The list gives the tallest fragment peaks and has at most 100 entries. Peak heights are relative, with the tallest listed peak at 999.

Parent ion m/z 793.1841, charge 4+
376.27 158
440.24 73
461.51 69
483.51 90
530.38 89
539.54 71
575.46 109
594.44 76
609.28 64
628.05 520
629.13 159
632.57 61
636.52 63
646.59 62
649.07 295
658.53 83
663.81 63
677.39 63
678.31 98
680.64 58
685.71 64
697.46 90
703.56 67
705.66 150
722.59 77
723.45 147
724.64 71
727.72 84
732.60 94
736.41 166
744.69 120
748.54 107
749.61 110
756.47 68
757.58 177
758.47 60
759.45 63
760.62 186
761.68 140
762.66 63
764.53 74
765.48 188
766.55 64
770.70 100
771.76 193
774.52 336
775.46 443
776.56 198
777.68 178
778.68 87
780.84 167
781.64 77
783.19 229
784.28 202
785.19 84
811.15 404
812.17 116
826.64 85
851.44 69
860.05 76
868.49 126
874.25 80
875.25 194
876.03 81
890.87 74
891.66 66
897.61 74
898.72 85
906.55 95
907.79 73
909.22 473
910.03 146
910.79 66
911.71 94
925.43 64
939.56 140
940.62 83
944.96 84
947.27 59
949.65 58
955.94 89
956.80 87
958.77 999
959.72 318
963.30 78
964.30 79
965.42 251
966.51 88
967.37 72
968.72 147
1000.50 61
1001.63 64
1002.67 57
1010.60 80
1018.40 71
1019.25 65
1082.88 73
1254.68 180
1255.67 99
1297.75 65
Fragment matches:
* 440.24 = y3
* 628.05 = y11²⁺
* 775.46 = y14²⁺
* 968.72 = y18²⁺
* 897.61 = b7
* 909.22 = b16²⁺
* 958.77 = b17²⁺
* 811.15 = y6 or b14²⁺
Interpretation: [TMT6plex]-ALTPTAIVTHGTIDPVVPFAAGEEIHQR - good
Modified residues: a TMT 6/10/11-plex tag on the N-terminus | Molecular formula: C140[13C]4H230N37[15N]O42 | Error: -1.9 ppm | Backbone bonds with an ion: 6 of 27 | Source protein: Esterase (sel0019, Q8GMR9) | Protein positions: 138-165 | Organism: Synechococcus elongatus | Observed mass: 3168.707 Da

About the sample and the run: The sample analysed here came from Synechococcus elongatus PCC 7942 = FACHB-805. Sample conditions: strain: PCC 7942; time: dawn; extract: soluble supernatant fraction. The proteins were cleaved with trypsin. The fragmentation method was CID, and the measurements were made on Orbitrap Fusion Lumos. Fragment m/z values are accurate only to about 0.5.